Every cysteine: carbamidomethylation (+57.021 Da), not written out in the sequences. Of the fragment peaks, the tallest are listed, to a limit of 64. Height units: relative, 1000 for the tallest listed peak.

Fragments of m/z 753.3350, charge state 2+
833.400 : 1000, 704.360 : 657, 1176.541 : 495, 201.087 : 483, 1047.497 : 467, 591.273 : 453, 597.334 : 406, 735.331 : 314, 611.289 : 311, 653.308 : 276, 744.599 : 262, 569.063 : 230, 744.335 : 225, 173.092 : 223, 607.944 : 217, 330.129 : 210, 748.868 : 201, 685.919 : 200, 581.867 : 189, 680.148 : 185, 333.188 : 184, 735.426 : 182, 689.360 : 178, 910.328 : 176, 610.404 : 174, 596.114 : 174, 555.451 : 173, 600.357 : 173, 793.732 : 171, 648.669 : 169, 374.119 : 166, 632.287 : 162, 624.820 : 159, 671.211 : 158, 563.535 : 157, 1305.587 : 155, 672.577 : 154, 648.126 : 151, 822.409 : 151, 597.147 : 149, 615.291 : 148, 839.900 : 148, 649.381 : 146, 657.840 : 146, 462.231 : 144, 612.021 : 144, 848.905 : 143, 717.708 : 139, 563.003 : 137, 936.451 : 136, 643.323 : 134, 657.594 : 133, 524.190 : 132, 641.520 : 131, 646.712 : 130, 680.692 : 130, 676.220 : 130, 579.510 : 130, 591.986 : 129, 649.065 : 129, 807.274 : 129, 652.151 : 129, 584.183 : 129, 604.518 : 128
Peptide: AEEEDVELEESAR
Assignment confidence: 0.99
Not ruled out: n/a
Mods: none
Protein match: RuvB-like helicase (TGME49_288860, A0A125YQV8)
Protein positions: 383-395
Organism: Toxoplasma gondii
Observed mass: 1504.655 Da
Order not fixed by the main ion series: A1-E2, D5-V6, S11-R13
Matched peaks:
* 173.092 = a2
* 201.087 = b2
* 330.129 = b3
* 333.188 = y3
* 374.119 = internal-EED
* 462.231 = y4
* 591.273 = y5
* 704.360 = y6
* 744.335 = parent-H2O++
* 833.400 = y7
* 1047.497 = y9
* 1176.541 = y10
* 1305.587 = y11

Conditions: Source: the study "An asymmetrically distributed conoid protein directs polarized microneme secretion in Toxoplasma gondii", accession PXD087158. Sample source (organism): Toxoplasma gondii ME49. Biotinylated proteins enriched on streptavidin magnetic beads, separated by SDS-PAGE, in-gel reduced, alkylated and trypsin-digested; peptides analysed by LC-MS/MS on Orbitrap Astral and Orbitrap Eclipse. The enzyme used for digestion was trypsin.